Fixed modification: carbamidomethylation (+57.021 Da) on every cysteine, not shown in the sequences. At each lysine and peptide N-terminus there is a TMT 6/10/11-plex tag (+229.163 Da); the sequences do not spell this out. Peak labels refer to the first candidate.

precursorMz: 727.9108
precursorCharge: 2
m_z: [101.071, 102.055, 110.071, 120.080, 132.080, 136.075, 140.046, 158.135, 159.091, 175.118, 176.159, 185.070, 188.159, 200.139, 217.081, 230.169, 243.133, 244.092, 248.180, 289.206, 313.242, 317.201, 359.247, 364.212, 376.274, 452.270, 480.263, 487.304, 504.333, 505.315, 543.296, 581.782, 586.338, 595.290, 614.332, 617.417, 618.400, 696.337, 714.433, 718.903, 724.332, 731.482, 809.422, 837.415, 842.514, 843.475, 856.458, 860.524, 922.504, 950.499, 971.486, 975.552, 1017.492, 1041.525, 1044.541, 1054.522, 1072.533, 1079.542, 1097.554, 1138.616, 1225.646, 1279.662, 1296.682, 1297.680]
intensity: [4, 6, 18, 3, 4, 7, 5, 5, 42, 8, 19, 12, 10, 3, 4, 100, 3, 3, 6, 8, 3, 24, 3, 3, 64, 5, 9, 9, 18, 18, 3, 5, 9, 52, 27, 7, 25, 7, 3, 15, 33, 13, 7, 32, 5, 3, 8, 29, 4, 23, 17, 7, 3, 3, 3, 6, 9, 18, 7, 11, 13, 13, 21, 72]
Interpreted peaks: 376.274: y1 +K, 505.315: y2 +E, 618.400: y3 +L, 731.482: y4 +L, 860.524: y5 +E, 975.552: y6 +D, 1138.616: y7 +Y, 317.201: b1 +S, 480.263: b2 +Y, 595.290: b3 +D, 724.332: b4 +E, 837.415: b5 +L, 950.499: b6 +L, 1079.542: b7 +E, 359.247: y1-NH3, 487.304: y2-H2O, 842.514: y5-H2O, 289.206: a1, 452.270: a2, 696.337: a4, 809.422: a5, 922.504: a6, 718.903: parent-H2O++, 243.133: internal-EL, 102.055: immonium E, 136.075: immonium Y, 230.169: whole tag
Shortlist:
1. SYDELLEK	99%
Calculated monoisotopic mass: 1453.8070 Da | Matched intensity: 57% | Cleavages seen: 7 of 7 | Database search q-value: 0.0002

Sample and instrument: The sample was prepared from Nematostella vectensis. Sample details: material: decellularized mesoglea (extracellular matrix). For digestion, trypsin was used. Spectra were acquired on Q Exactive.